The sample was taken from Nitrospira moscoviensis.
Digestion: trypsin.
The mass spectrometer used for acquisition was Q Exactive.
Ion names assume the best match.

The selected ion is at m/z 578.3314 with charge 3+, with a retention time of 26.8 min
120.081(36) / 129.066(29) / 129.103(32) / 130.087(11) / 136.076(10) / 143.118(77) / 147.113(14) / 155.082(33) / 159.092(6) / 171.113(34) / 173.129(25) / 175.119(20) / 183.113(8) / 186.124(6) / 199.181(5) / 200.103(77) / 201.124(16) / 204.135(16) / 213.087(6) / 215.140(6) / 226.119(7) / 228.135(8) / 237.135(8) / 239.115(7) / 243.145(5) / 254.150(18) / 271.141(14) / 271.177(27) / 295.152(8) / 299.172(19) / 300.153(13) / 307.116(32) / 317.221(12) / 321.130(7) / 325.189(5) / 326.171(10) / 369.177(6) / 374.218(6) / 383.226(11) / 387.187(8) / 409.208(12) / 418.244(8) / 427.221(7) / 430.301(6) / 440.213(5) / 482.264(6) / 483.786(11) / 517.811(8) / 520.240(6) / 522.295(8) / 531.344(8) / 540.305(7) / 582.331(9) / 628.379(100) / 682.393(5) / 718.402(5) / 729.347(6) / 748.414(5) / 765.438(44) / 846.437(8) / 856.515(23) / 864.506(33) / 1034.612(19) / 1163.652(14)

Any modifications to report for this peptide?
The answer is no.

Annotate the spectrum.
y1 = 175.119, y4 = 418.244, y6 = 628.379, y7 = 765.438, y7(2+) = 383.226, y8 = 864.506, y10 = 1034.612, y10(2+) = 517.811, y11 = 1163.652, y11(2+) = 582.331, y13(2+) = 682.393, b2 = 129.066, b3 = 200.103, b4 = 299.172, y7-NH3 = 748.414, y7-H2O(2+) = 374.218, a4 = 271.177, internal-GAV = 228.135, internal-IEG = 300.153, internal-SIEG = 387.187

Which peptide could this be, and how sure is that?
AGAVASIEGIVHPITAAR, secure

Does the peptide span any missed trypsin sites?
No missed cleavages.

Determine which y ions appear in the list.
y1, y4, y6, y7, y8, y10, y11 and y13.

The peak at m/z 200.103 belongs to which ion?
m/z: 200.103 | Ion: b3 | Description: the first 3 residues (AGA), charge 1+

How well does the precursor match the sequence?
The computed m/z is 578.3283; the error is therefore +5.3 ppm.